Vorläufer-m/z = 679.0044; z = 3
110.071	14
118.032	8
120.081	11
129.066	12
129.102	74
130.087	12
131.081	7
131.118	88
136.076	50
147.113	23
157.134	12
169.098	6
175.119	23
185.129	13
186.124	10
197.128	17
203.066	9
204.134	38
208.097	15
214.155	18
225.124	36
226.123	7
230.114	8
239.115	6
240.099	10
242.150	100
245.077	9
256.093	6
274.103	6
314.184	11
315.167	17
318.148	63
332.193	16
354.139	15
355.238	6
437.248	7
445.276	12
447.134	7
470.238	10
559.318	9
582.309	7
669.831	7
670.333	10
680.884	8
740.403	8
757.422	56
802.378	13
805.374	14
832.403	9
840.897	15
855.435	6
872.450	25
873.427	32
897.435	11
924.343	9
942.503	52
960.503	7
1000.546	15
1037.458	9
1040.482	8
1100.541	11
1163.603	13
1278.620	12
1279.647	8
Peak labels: 147.113 = y1, 204.134 = y2, 332.193 = y3, 445.276 = y4, 559.318 = y5, 757.422 = y7, 872.450 = y8, 1000.546 = y9, 1163.603 = y10, 582.309 = y10^2, 1278.620 = y11, 805.374 = y14^2, 840.897 = y15^2, 897.435 = y16^2, 242.150 = b2, 355.238 = b3, 129.102 = y1-18, 130.087 = y1-17, 186.124 = y2-18, 314.184 = y3-18, 315.167 = y3-17, 740.403 = y7-17, 225.124 = b2-17, 214.155 = a2, 157.134 = int IA-28, 185.129 = int IA, 203.066 = int SD, 245.077 = int DE, 256.093 = int ASD-18, 274.103 = int ASD, 447.134 = int SDEN[+0.9840], 136.076 = imm. Y
ID: LQIASDEN[+0.9840]YKDPTNLQGK (0.98)
Chemical formula: C87H139N23O33
Matched intensity: 57%
Order not shown by the fragments: L1-Q2, S5-E7, P12-T13

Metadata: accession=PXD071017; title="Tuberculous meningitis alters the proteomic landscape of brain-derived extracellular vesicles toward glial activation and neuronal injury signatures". Organism(s): Oryctolagus cuniculus. Protease used: trypsin. The instrument used was Orbitrap Exploris 240.